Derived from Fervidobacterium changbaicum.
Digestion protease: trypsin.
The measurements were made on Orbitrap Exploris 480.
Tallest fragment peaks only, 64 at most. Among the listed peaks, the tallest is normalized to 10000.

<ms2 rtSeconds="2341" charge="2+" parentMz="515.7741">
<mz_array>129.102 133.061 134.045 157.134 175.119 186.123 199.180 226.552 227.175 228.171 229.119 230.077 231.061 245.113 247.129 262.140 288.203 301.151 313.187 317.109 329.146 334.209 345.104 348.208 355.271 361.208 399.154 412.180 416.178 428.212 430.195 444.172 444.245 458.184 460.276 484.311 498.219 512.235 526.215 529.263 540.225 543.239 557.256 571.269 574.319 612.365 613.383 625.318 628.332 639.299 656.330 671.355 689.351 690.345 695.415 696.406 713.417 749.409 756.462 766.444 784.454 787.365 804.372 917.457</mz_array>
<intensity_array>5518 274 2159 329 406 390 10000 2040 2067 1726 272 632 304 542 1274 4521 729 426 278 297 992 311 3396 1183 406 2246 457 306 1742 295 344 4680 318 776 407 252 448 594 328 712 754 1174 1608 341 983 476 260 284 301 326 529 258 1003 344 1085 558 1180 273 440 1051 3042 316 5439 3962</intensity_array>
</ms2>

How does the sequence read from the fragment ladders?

Given a precursor m/z of 515.7741 and a charge of 2+, the neutral mass equals 1029.534 Da.

y series read C-terminus first; origin at water plus a proton (19.018):
y1 134.045: +115.027 = D
y2 262.140: +128.095 = K
y3 361.208: +99.068 = V
y4 460.276: +99.068 = V
y5 574.319: +114.043 = N
y6 689.351: +115.032 = D
y7 804.372: +115.021 = D
y8 917.457: +113.085 = L/I
Remaining mass between the last y ion and MH+: 113.08 = L/I

Take a proton (1.007) as the start and read the b series from the N-terminus:
b2 227.175: +226.168 = maybe L/I + L/I
b(n) 571.269: +344.094 = a stretch of undetermined residues

The spectrum matches ILDDNVVKD, whose calculated mass is 1029.534 Da. The steps do not tell L from I, so the letters chosen there are not shown by the ladders.

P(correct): 99%
Fragment matches: y_1 at 134.05; a_2 at 199.18; b_2 at 227.18; internal-VK at 228.17; internal-LD at 229.12; internal-DN at 230.08; internal-DD at 231.06; y_2-NH3 at 245.11; y_2 at 262.14; internal-NVV at 313.19; internal-DNV at 329.15; internal-DDN at 345.10; y_3 at 361.21; internal-DNVV at 428.21; internal-DDNV at 444.17; y_4 at 460.28; b_5 at 571.27; y_5 at 574.32; y_6 at 689.35; y_7 at 804.37; y_8 at 917.46